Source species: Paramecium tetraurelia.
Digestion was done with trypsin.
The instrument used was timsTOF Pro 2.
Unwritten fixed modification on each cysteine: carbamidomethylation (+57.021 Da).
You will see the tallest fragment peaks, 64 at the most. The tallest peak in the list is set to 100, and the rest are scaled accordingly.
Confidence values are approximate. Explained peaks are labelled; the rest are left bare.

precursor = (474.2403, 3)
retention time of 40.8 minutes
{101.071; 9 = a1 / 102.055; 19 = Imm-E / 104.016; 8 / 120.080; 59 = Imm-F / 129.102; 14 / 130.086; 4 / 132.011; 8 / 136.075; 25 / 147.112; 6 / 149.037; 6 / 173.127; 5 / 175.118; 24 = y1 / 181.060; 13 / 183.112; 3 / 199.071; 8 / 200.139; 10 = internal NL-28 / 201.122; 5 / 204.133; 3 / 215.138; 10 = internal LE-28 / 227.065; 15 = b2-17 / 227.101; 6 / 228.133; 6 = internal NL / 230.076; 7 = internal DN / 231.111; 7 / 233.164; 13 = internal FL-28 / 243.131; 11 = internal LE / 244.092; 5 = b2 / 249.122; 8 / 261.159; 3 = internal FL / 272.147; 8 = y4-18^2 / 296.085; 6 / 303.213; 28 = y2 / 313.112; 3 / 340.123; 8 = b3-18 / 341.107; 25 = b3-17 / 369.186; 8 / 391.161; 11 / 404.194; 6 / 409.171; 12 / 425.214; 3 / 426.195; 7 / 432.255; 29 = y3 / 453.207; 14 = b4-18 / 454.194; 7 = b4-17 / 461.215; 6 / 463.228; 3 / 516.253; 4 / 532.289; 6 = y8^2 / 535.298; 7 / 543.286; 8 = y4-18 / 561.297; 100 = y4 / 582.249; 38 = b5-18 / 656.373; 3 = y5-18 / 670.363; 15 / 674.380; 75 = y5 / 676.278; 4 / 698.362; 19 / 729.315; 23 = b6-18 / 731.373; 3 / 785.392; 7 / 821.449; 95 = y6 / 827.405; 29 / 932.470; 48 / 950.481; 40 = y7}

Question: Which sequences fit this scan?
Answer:
  QDNLEFLEEKR (firm)

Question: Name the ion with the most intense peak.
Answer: m/z 561.297 is identified as y4, representing the last 4 residues (EEKR), charge 1+.

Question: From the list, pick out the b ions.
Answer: b2.